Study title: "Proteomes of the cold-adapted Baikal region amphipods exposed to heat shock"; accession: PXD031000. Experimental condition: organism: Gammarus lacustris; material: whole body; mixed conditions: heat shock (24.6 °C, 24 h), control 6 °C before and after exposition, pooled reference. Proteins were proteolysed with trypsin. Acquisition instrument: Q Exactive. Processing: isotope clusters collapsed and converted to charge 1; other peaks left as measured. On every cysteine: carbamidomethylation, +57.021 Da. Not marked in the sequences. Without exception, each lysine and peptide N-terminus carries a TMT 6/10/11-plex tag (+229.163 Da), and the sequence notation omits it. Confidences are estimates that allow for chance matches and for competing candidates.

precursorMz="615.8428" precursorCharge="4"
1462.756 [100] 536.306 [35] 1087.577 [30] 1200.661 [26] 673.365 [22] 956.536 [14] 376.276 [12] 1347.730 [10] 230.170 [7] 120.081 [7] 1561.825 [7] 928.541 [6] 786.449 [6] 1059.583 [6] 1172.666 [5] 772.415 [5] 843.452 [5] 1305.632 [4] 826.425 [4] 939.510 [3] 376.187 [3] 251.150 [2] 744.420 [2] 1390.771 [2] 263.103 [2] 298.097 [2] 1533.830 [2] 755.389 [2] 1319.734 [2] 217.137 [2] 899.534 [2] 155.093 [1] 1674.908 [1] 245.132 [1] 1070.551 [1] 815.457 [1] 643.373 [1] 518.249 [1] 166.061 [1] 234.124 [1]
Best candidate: QRQ[Deamidated]EALMLFDVLIHCK (prob. 98%)
Precursor error: -0.6 ppm
Observed mass: 2459.342 Da
Residues the ladder does not order: Q1-Q3
Peak labels: 120.081: immonium F, 217.137: internal LM-CO, 230.170: whole tag, 245.132: internal LM, 251.150: internal IH, 263.103: internal FD, 298.097: internal HC, 376.187: internal LFD, 376.276: y1, 536.306: y2, 643.373: b3, 673.365: y3, 744.420: a4, 755.389: b4-NH3, 772.415: b4, 786.449: y4, 815.457: a5, 826.425: b5-NH3, 843.452: b5, 899.534: y5, 928.541: a6, 939.510: b6-NH3, 956.536: b6, 1059.583: a7, 1070.551: b7-NH3, 1087.577: b7, 1172.666: a8, 1200.661: b8, 1319.734: a9, 1347.730: b9, 1462.756: b10, 1533.830: a11, 1561.825: b11, 1674.908: b12